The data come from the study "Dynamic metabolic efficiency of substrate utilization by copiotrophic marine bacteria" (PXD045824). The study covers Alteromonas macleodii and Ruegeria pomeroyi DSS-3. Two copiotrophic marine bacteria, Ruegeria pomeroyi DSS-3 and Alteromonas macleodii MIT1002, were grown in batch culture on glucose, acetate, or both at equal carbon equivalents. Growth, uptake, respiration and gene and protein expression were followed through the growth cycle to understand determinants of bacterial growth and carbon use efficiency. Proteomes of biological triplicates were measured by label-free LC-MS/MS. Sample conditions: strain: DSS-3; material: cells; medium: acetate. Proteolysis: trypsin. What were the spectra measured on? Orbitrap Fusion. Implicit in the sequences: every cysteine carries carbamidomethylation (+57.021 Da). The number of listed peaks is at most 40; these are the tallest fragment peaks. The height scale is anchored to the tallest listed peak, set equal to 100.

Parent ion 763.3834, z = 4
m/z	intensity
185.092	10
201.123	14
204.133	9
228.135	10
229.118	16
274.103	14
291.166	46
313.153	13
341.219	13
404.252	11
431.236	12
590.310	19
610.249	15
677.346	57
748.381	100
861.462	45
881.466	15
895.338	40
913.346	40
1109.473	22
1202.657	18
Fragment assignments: 185.092 = internal SP, 201.123 = internal IS, 204.133 = y2, 228.135 = internal LGG, 229.118 = internal DI, 274.103 = internal ASD, 291.166 = y3, 341.219 = internal LGGI, 404.252 = y4, 431.236 = y9++, 590.310 = y6, 610.249 = b5, 677.346 = y7, 748.381 = y8, 861.462 = y9, 895.338 = b8-H2O, 913.346 = b8, 1109.473 = b10, 1202.657 = y12
Suggested sequence: EDHDITDSPVSPSQLGGIIDLIASDAISGK
Probability: 0.90
Modified residues: none
Protein match: Aspartyl/glutamyl-tRNA(Asn/Gln) amidotransferase subunit B (gatB, Q5LPK1)
Species: Ruegeria pomeroyi
Neutral mass: 3049.504 Da
Order not fixed by the main ion series: E1-I5, T6-S8, P9-V10, S11-I18, I19-L21, D25-A26, G29-K30